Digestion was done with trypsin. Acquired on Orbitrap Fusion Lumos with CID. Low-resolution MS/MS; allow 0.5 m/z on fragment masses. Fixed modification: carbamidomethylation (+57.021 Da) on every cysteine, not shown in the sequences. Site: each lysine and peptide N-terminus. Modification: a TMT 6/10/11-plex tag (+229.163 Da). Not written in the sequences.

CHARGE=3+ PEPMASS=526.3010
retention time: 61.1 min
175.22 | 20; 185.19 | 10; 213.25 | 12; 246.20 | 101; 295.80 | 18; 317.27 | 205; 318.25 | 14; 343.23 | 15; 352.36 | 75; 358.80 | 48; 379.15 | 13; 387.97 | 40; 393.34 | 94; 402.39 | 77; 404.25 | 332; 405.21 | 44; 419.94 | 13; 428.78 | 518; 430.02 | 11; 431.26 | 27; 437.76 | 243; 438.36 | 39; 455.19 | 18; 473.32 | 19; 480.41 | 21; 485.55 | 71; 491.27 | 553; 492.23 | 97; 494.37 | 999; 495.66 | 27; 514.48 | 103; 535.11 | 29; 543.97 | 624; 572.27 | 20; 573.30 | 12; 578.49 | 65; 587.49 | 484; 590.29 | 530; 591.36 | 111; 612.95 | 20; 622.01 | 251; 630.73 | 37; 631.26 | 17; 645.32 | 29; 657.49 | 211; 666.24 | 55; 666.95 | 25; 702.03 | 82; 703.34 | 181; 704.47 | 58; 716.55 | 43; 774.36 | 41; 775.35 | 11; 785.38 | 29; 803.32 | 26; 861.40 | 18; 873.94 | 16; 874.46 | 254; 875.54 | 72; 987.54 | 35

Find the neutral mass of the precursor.
In daltons, 1575.881, from (m/z − 1.00728) × 3.

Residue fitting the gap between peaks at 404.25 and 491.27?
Taking the difference yields 87.02, in agreement with serine (S), residue mass 87.03.

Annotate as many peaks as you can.
ion	m/z
y1	175.22
y2	246.20
y3	317.27
y7^2	352.36
y8^2	387.97
y4	404.25
y4+i	405.21
b7-H2O^2	428.78
y9^2	431.26
b7^2	437.76
y5	491.27
y5+i	492.23
b8^2	494.37
b9^2	543.97
b10-H2O^2	578.49
b10^2	587.49
y6	590.29
y6+i	591.36
b11-H2O^2	622.01
b4	645.32
b12-H2O^2	657.49
b13^2	702.03
y7	703.34
y7+i	704.47
b5	716.55
y8	774.36
y8+i	775.35
b6-H2O	785.38
b6	803.32
b7	874.46
b7+i	875.54
b8	987.54

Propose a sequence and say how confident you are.
ITSNASAIVSSAAR (99%)

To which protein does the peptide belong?
Phycocyanin beta subunit (cpcB, B1X534), residues 44 to 57.